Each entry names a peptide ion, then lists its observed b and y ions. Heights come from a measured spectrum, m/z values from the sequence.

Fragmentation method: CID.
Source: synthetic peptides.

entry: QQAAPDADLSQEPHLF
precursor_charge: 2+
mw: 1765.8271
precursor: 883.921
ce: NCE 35
           m/z    Abundance %          label
============================================
       257.124            1.9             b2
       279.170            0.5             y2
       328.162            3.9             b3
       399.199           25.6             b4
       416.229            5.7             y3
       496.251            1.6             b5
       513.282           31.2             y4
       543.267            0.2         y9(2+)
       611.278            3.6             b6
       636.299            0.9        y11(2+)
       642.325           21.4             y5
       682.315            9.7             b7
       684.825           95.8        y12(2+)
       720.344           20.0        y13(2+)
       744.839            3.1        b14(2+)
       755.862            4.5        y14(2+)
       770.383           11.8             y6
       797.342            5.1             b8
       801.381           15.5        b15(2+)
       819.892            2.2        y15(2+)
       857.415           38.5             y7
       910.427            4.1             b9
       970.499           21.2             y8
       997.458            2.2            b10
      1085.526           21.2             y9
      1125.517            6.8            b11
      1156.563           13.4            y10
      1254.560           10.8            b12
      1271.590            4.3            y11
      1351.612            4.8            b13
      1368.643          100.0            y12
      1439.680            9.6            y13
      1488.671            0.2            b14
      1510.717           13.6            y14

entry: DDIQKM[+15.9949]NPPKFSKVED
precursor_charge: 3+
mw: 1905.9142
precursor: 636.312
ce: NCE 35
           m/z    Abundance %          label
============================================
       231.061           11.0             b2
       263.087            6.9             y2
       289.145            0.6         y5(2+)
       344.145           15.0             b3
       362.156            5.0             y3
       374.171            2.2         b6(2+)
       426.727            3.0         y7(2+)
       431.192            6.2         b7(2+)
       472.204           11.0             b4
       475.253            7.8         y8(2+)
       479.719            2.9         b8(2+)
       490.251            5.2             y4
       523.779           96.9         y9(2+)
       528.245            5.3         b9(2+)
       577.283           66.2             y5
       580.801           15.2        y10(2+)
       592.292           68.3        b10(2+)
       600.299           14.8             b5
       654.319           32.7        y11(2+)
       665.827            5.6        b11(2+)
       709.343           19.7        b12(2+)
       718.366          100.0        y12(2+)
       724.351           23.7             y6
       747.334           10.5             b6
       782.395           51.5        y13(2+)
       822.924           65.9        b14(2+)
       838.937            9.1        y14(2+)
       852.446            9.0             y7
       861.377           39.8             b7
       887.446            5.7        b15(2+)
       896.451            1.6        y15(2+)
       949.499           18.4             y8
       958.430            6.7             b8
      1046.552           13.7             y9
      1055.483            0.3             b9
      1160.595            2.2            y10
      1183.578            0.5            b10
      1307.630            0.5            y11
      1330.646            0.1            b11
      1417.678            0.4            b12
      1435.725            0.3            y12

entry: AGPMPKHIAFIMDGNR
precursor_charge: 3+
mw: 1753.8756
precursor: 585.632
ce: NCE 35
           m/z    Abundance %          label
============================================
       175.119            1.4             y1
       226.119            9.0             b3
       231.109            1.8         y4(2+)
       289.162            1.3             y2
       346.183           33.6             y3
       353.171            6.0         y6(2+)
       357.159           12.1             b4
       360.187            7.9         b7(2+)
       416.729           35.0         b8(2+)
       426.705            4.7         y7(2+)
       452.247           88.2         b9(2+)
       454.212            6.9             b5
       461.210           41.2             y4
       462.224           15.0         y8(2+)
       518.766           18.1         y9(2+)
       525.781          100.0        b10(2+)
       582.307            0.2             b6
       582.323            0.2        b11(2+)
       592.251           57.7             y5
       647.844           31.5        b12(2+)
       651.343            1.3        y11(2+)
       699.869           29.2        y12(2+)
       705.335           71.7             y6
       705.357           71.7        b13(2+)
       719.366           15.7             b7
       733.868            2.5        b14(2+)
       765.389            6.2        y13(2+)
       790.889            2.4        b15(2+)
       813.916            5.1        y14(2+)
       832.450            5.7             b8
       842.427            2.6        y15(2+)
       852.403           66.4             y7
       903.487            7.3             b9
       923.440           26.9             y8
      1036.524            0.8             y9
      1050.555            4.1            b10
      1163.639            1.6            b11
      1173.583            0.5            y10
      1294.680            0.1            b12

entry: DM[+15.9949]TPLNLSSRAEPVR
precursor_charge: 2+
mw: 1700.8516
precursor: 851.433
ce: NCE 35
           m/z    Abundance %          label
============================================
       263.070            1.9             b2
       274.187            1.8             y2
       364.117            3.5             b3
       371.240          100.0             y3
       451.246            1.1         y8(2+)
       461.170            0.4             b4
       500.283            8.1             y4
       507.788            4.7         y9(2+)
       564.810            3.4        y10(2+)
       566.277            1.1        b10(2+)
       571.320           14.4             y5
       574.254            1.7             b5
       601.795            0.9        b11(2+)
       621.352            2.2        y11(2+)
       666.317            1.4        b12(2+)
       669.878           42.7        y12(2+)
       688.297            1.5             b6
       720.402           18.5        y13(2+)
       727.421            5.7             y6
       814.453            6.4             y7
       888.413            1.1             b8
       901.485            4.9             y8
       975.445            0.9             b9
      1014.569            3.9             y9
      1128.612            1.9            y10
      1131.546            5.0            b10
      1202.583            3.5            b11
      1241.696            1.5            y11
      1331.626           47.8            b12
      1338.749            2.2            y12
      1428.679            0.7            b13
      1439.797            0.4            y13
      1527.747           12.5            b14
      1586.832            0.1            y14

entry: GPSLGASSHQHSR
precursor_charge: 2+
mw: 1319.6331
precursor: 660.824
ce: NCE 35
           m/z    Abundance %          label
============================================
       242.114            6.8             b3
       262.151           17.4             y2
       355.198            3.5             b4
       376.183            1.2         y6(2+)
       399.210           32.2             y3
       412.219            4.1             b5
       419.699            5.7         y7(2+)
       455.218           12.0         y8(2+)
       483.729           27.8         y9(2+)
       527.268           42.7             y4
       540.271           61.8        y10(2+)
       570.288            4.0             b7
       573.768            1.2        b12(2+)
       583.787           38.3        y11(2+)
       632.313           12.0        y12(2+)
       664.327            2.3             y5
       751.359           49.0             y6
       794.379           28.3             b9
       838.391           86.5             y7
       909.429           38.0             y8
       922.438           37.8            b10
       966.450          100.0             y9
      1059.497           21.4            b11
      1079.534           11.4            y10
      1146.529            9.9            b12
      1166.566           12.1            y11